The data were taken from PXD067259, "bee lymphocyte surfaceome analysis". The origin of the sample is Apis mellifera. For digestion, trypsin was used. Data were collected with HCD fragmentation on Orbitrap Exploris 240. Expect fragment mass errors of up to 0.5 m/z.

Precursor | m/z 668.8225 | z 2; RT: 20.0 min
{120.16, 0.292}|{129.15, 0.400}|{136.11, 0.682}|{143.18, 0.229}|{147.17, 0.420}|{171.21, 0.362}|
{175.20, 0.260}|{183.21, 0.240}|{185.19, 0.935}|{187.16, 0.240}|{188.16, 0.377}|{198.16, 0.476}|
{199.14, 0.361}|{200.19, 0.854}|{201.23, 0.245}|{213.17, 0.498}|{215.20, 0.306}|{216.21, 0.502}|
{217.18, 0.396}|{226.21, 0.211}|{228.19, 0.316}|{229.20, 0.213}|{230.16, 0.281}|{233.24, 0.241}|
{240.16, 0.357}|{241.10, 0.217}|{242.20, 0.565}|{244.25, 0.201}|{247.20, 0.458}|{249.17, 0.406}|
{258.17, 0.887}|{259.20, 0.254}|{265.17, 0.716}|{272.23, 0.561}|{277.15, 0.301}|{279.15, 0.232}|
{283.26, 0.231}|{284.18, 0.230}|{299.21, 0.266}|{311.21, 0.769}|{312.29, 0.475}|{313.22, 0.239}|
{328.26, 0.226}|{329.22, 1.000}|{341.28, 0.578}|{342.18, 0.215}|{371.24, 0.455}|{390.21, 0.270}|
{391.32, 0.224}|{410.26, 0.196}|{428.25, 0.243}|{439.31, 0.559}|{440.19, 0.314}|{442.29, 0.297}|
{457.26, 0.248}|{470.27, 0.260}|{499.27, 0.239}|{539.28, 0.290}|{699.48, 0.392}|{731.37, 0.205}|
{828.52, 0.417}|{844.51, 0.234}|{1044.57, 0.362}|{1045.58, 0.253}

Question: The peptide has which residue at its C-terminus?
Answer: That is arginine (R).

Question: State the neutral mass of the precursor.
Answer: With 1.00728 as the proton mass, (m/z − 1.00728) × 2 = 1335.630 Da.

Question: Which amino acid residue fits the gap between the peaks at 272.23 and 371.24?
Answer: Observed 99.01, residue mass 99.07, matched to valine (V).

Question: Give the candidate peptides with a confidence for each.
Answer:
- EYSEESIQVPR: firm

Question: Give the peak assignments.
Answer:
ion	m/z
a2	265.17
immonium Y	136.11
y2	272.23
y3	371.24
y7	828.52
y6	699.48
y9	1044.57
y1	175.20
y9 iso1	1045.58
y4	499.27

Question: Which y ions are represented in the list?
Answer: y1, y2, y3, y4, y6, y7 and y9.

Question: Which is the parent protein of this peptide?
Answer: Synaptic functional regulator FMR1 isoform X1 (410580, A0A7M7GVB9), residues 305 to 315.

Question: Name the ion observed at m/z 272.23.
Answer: The signal at m/z 272.23 is annotated y2: the last 2 residues (PR), charge 1+.

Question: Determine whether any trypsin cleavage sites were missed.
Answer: Missed sites: 0.